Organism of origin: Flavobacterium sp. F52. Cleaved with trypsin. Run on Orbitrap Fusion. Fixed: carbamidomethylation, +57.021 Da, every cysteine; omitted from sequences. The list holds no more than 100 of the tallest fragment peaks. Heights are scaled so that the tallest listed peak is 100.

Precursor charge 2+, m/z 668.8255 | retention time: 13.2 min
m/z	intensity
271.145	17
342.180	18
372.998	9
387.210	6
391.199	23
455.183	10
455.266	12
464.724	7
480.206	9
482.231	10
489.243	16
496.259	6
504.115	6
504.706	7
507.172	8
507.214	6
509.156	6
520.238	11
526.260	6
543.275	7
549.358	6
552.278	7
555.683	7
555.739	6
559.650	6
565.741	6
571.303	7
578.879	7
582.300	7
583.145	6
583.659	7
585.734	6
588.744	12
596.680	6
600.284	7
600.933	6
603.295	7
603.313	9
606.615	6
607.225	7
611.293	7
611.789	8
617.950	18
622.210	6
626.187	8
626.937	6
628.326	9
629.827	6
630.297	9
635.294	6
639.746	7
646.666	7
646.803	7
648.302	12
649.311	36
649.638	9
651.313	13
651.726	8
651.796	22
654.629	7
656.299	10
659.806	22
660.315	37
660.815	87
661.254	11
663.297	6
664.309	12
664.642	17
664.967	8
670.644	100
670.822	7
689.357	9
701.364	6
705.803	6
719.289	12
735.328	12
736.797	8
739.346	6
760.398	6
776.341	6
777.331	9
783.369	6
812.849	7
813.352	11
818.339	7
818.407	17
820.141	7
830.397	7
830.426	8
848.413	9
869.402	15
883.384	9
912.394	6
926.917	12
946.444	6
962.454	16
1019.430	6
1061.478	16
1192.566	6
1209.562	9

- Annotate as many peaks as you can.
  489.243 [y4], 689.357 [y6 +SI], 760.398 [y7 +A], 946.444 [y9 +EG], 1061.478 [y10 +D], 391.199 [b3 +KFD], 520.238 [b4 +E], 648.302 [b6 +GA], 735.328 [b7 +S], 848.413 [b8 +I], 962.454 [b9 +N], 464.724 [y9-18^2+], 630.297 [b6-18], 830.397 [b8-18], 660.315 [precursor-17^2+]

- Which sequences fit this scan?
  {"KFDEGASINNNK": "secure"}

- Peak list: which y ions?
  y4, y6, y7, y9 and y10.

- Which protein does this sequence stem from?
  UDP-N-acetylmuramoylalanine--D-glutamate ligase (murD, A0A444W1F9, Flavobacterium anhuiense), residues 239 to 250.